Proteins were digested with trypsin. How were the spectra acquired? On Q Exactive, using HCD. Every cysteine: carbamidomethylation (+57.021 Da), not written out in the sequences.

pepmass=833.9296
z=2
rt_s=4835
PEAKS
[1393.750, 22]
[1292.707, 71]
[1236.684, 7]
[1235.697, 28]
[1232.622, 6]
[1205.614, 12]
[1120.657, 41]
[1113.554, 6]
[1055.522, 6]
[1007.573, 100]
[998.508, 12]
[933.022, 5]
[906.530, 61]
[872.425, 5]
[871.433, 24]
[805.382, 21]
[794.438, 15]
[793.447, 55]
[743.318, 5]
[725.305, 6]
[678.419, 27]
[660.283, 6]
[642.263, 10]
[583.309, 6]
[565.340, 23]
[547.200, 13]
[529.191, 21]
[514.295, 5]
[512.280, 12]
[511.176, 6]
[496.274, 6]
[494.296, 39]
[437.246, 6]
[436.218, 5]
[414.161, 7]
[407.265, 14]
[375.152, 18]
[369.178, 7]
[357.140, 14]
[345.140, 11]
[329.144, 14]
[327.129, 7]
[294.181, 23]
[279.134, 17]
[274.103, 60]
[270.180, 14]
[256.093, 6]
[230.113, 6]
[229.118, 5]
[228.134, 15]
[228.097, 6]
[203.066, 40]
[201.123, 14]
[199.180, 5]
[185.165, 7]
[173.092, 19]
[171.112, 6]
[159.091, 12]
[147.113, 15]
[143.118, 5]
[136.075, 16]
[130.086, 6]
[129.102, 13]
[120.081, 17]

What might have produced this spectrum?
SDATGDLTLDLASIFK [near certain]

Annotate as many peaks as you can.
147.113 -> y1+; 294.181 -> y2+; 407.265 -> y3+; 494.296 -> y4+; 565.340 -> y5+; 678.419 -> y6+; 793.447 -> y7+; 906.530 -> y8+; 1007.573 -> y9+; 1120.657 -> y10+; 1235.697 -> y11+; 1292.707 -> y12+; 1393.750 -> y13+; 203.066 -> b2+; 274.103 -> b3+; 375.152 -> b4+; 547.200 -> b6+; 660.283 -> b7+; 129.102 -> y1-H2O+; 130.086 -> y1-NH3+; 256.093 -> b3-H2O+; 357.140 -> b4-H2O+; 414.161 -> b5-H2O+; 529.191 -> b6-H2O+; 743.318 -> b8-H2O+; 173.092 -> int. AT; 201.123 -> int. SI; 229.118 -> int. DL; 230.113 -> int. ATG; 345.140 -> int. DATG; 120.081 -> Imm-F

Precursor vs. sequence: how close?
The mass error is -0.9 ppm, as the calculated m/z is 833.9303.

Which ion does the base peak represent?
m/z 1007.573 corresponds to y9+, i.e. the last 9 residues (TLDLASIFK), charge 1+.

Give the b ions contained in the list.
b2, b3, b4, b6 and b7.